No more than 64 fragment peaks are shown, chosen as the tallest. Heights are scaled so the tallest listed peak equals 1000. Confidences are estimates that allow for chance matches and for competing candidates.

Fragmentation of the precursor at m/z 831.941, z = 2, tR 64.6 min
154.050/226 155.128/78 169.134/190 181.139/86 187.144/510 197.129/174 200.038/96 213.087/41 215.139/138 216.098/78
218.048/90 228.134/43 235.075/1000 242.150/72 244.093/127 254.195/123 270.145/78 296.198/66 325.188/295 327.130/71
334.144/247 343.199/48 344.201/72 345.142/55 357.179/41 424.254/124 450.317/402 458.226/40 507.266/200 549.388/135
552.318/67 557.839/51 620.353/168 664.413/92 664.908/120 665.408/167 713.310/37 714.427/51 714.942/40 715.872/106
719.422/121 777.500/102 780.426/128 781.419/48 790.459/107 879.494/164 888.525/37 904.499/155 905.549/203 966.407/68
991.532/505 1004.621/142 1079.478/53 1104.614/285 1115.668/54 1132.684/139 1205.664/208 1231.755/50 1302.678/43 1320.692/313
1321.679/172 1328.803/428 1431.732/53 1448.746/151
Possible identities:
1) TLQDTLSNAVIYYR[Label:13C(6)] - high
Mods: a heavy SILAC label on R14 | Bonds covered: 13 of 13 | Protein: Kelch repeat and BTB domain-containing protein 4 (KBTBD4, Q9NVX7) | Location: 355-368
Peak identities: y1 = 181.14 | y2 = 344.20 | y3 = 507.27 | y4 = 620.35 | y5 = 719.42 | y6 = 790.46 | y7 = 904.50 | y8 = 991.53 | y9 = 1104.61 | y10 = 1205.66 | y11 = 1320.69 | y12 = 1448.75 | y13^2 = 781.42 | b2 = 215.14 | b3 = 343.20 | b4 = 458.23 | y12-NH3 = 1431.73 | y12-H2O^2 = 715.87 | b2-H2O = 197.13 | b3-H2O = 325.19 | a2 = 187.14 | int(QDT-H2O) = 327.13 | int(QDT) = 345.14 | int(LQD) = 357.18

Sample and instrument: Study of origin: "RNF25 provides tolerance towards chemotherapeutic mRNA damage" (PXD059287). The sample material stems from Homo sapiens. Sample conditions: strain: HAP1; material: cells; dose: 5 µM; time: 4 hours; extract: diGly (ubiquitin remnant) peptide enrichment. Peptides were generated by digestion with trypsin. Instrument: Q Exactive Plus, HCD.